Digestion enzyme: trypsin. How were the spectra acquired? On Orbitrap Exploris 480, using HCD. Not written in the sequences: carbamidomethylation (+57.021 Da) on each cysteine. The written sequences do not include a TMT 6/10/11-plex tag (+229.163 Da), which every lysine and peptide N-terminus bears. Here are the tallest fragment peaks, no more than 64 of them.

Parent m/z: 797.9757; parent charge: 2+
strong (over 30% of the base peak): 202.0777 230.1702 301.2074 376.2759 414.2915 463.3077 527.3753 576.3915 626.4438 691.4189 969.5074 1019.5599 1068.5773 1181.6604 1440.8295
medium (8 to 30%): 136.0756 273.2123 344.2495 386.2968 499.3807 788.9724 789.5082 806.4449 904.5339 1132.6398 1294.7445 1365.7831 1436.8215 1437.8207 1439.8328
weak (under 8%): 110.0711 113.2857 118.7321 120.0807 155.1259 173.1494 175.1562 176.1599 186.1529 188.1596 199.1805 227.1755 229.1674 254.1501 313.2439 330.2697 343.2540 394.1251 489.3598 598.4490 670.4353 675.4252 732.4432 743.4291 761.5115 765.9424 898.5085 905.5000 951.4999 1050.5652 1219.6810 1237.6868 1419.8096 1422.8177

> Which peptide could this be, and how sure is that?
ALIVYDDLSK
Reliability: almost certain

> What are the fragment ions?
136.08 immonium Y | 199.18 int. LI-CO | 227.18 int. LI | 230.17 cleaved tag | 273.21 a1 | 301.21 b1 | 376.28 y1 | 386.30 a2 | 394.13 int. YDD | 414.29 b2 | 463.31 y2 | 499.38 a3 | 527.38 b3 | 576.39 y3 | 598.45 a4 | 626.44 b4 | 691.42 y4 | 761.51 a5 | 788.97 precursor-H2O 2+ | 789.51 b5 | 806.44 y5 | 904.53 b6 | 951.50 y6-H2O | 969.51 y6 | 1019.56 b7 | 1050.57 y7-H2O | 1068.58 y7 | 1132.64 b8 | 1181.66 y8 | 1219.68 b9 | 1294.74 y9

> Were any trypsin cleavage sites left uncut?
No site was missed.

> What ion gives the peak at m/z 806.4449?
m/z 806.4449 represents y5, namely the last 5 residues (DDLSK), charge 1+.

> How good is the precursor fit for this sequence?
Expected m/z 797.9765; deviation -0.9 ppm.

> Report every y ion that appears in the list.
y1, y2, y3, y4, y5, y6, y7, y8 and y9.